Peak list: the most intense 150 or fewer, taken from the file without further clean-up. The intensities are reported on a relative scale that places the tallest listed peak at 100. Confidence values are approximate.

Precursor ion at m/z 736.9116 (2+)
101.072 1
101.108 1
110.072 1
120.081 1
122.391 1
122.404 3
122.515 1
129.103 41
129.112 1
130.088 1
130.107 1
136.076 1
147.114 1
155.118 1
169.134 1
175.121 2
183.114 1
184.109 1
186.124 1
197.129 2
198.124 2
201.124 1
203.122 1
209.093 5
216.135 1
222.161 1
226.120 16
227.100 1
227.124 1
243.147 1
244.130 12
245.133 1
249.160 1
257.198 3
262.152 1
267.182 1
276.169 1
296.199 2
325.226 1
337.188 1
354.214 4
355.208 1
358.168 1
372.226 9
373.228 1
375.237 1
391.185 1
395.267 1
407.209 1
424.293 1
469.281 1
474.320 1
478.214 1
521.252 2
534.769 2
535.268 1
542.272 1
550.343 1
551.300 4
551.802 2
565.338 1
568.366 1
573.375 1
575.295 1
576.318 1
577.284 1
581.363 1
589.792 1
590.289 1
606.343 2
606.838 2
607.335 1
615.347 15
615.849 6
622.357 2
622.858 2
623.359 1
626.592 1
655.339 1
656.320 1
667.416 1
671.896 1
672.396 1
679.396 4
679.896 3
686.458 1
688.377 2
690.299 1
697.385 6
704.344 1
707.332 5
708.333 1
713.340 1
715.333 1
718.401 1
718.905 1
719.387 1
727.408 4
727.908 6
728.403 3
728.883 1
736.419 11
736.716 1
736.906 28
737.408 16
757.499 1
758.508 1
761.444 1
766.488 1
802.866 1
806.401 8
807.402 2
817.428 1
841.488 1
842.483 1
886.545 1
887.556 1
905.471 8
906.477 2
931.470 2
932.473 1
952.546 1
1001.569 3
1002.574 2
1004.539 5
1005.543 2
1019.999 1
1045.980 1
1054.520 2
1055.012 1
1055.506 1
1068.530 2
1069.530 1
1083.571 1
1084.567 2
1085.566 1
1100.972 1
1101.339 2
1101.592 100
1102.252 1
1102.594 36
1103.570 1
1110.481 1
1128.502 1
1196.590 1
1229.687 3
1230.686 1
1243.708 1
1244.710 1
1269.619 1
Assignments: 175.12 y1 | 276.17 y2 | 407.21 y3 | 521.25 y4 | 707.33 y5 | 806.40 y6 | 905.47 y7 | 1004.54 y8 | 1101.59 y9 | 551.30 y9²⁺ | 1229.69 y10 | 615.35 y10²⁺ | 679.40 y11²⁺ | 244.13 b2 | 372.23 b3 | 469.28 b4 | 667.42 b6 | 766.49 b7 | 690.30 y5-NH3 | 1084.57 y9-NH3 | 606.34 y10-H2O²⁺ | 606.84 y10-NH3²⁺ | 226.12 b2-H2O | 354.21 b3-H2O | 375.24 b7-NH3²⁺ | 216.14 a2 | 727.91 precursor-H2O²⁺ | 736.91 precursor²⁺ | 169.13 internal PV-CO | 197.13 internal PV | 257.20 internal KK | 296.20 internal PVV | 325.23 internal KPV | 395.27 internal PVVV | 424.29 internal KPVV | 101.11 immonium K | 227.12 b2-H2O 13C | 245.13 b2 13C | 373.23 b3 13C | 551.80 y9²⁺ 13C | 607.34 y10-NH3²⁺ 13C | 615.85 y10²⁺ 13C | 679.90 y11²⁺ 13C | 708.33 y5 13C | 728.40 precursor-H2O²⁺ 13C | 737.41 precursor²⁺ 13C | 807.40 y6 13C | 906.48 y7 13C | 1005.54 y8 13C | 1085.57 y9-NH3 13C | 1102.59 y9 13C | 1230.69 y10 13C
Assignment: DKKPVVVWNMTR
Posterior probability: 99%
Chemical formula: C66H109N19O17S
Mass error: +7.9 ppm
Intensity explained: 69%
Source protein: Pre-heme d1 synthase (DVU_0857, Q72DS2)
Position in protein: 37-48
Organism: Nitratidesulfovibrio vulgaris
Precursor neutral mass: 1471.809 Da
Residues whose order the peaks leave open: none
Further peaks fit a co-eluting peptide: EVGGKDEAIVVISR (2+, m/z 736.41): 262.15 y2 | 573.38 y5 | 686.46 y6 | 715.33 b7 | 757.50 y7 | 886.55 y8 | 1001.57 y9 | 1243.71 y12

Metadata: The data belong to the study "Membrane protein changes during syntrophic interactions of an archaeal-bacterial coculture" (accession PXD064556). The study's record names Nitratidesulfovibrio vulgaris str. Hildenborough and Methanococcus maripaludis S2. Conditions of this sample: material: whole cells; medium: CCMA medium, anaerobic, 37 °C; time: stationary phase. Enzymatic digestion was performed using trypsin. The fragmentation method was HCD, and the measurements were made on Orbitrap Exploris 480.